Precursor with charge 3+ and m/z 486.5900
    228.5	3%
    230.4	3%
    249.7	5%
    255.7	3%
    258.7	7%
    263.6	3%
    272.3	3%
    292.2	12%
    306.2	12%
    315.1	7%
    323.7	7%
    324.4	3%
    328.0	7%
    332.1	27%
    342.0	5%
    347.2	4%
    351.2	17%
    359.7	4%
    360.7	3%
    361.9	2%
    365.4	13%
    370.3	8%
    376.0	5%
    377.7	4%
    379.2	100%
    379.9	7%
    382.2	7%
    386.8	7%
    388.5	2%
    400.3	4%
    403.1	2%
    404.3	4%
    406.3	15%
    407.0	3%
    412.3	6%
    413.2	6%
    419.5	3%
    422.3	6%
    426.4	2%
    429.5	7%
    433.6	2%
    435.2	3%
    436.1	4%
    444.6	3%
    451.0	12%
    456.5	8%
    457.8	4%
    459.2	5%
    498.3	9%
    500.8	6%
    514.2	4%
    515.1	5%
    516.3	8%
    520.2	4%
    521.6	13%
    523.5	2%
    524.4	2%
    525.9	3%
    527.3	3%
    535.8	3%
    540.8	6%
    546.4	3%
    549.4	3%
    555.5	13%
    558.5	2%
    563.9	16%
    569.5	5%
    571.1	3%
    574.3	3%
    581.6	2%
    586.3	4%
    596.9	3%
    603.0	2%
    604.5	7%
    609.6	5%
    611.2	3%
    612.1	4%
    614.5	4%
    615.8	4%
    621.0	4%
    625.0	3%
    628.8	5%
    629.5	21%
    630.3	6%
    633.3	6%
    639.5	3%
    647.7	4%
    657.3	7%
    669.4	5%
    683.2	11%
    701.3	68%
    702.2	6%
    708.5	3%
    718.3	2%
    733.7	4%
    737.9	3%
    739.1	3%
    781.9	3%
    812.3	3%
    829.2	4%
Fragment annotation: 701.3: y7, 351.2: y7²⁺, 563.9: y11²⁺, 332.1: b2, 516.3: b4, 629.5: b5, 379.2: b6²⁺, 406.3: y8-H2O²⁺, 498.3: b4-H2O, 630.3: b5 M+1, 702.2: y7 M+1
Candidates:
1. [Carbamidomethyl]-HHPSIQPTLEGGK, 40%
2. HH[Carbamidomethyl]PSIQPTLEGGK, 15%
3. H[Carbamidomethyl]HPSIQPTLEGGK, 15%
Observed mass: 1456.748 Da

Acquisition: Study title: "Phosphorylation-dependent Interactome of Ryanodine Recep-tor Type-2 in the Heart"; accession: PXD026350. Organism of origin: Mus musculus. Sample details: material: heart ventricle lysate. Enzymatic digestion was performed using trypsin. The fragmentation method was CID, and the measurements were made on LTQ Orbitrap Discovery. Fragment tolerance: 0.5 m/z.